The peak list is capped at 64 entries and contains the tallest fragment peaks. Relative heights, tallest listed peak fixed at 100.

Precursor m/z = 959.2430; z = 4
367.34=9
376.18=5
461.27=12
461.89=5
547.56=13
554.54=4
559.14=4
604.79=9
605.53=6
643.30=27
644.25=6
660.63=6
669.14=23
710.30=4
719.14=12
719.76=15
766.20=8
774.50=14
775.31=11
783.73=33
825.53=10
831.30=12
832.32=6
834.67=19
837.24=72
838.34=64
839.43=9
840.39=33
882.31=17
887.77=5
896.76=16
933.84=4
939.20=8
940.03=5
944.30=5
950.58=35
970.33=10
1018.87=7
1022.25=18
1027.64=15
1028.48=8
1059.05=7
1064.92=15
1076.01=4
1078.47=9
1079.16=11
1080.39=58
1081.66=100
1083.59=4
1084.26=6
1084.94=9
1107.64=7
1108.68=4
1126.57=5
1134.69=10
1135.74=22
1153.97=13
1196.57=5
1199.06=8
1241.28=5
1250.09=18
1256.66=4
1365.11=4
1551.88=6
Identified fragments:
  367.34 y2^2
  376.18 y1
  461.27 y4^2
  547.56 y6^2
  604.79 y7^2 or b9^2
  643.30 b4
  644.25 b4 isotope
  669.14 y8^2
  719.76 y9^2 or b11^2
  783.73 y10^2 or b12^2
  834.67 b13^2
  840.39 y11^2
  896.76 y12^2
  970.33 y13^2
  1022.25 b16^2
  1027.64 y14^2
  1064.92 y24^3
  1078.47 b17^2
  1084.26 y15^2
  1107.64 b8
  1108.68 b8 isotope
  1134.69 y16^2
  1250.09 b20^2
Matches: {"(+229.16)-SQPTPGYFTDDQTLDFLLQTQDGDGMK(+229.16)K(+229.16)": "confident"}
Molecular formula: C161[13C]12H268N37[15N]3O55S
Calculated mass: 3832.9438 Da
Intensity explained: 35%
Protein: Protein FAM234B (Fam234b, Q8BYI8)
Position in protein: 431-458
Species: Mus musculus
Observed mass: 3832.943 Da

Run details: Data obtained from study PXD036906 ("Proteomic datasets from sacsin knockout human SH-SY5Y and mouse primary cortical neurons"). Organism: Mus musculus. For digestion, trypsin was used. Tandem mass spectra were obtained by CID. Expect fragment mass errors of up to 0.5 m/z.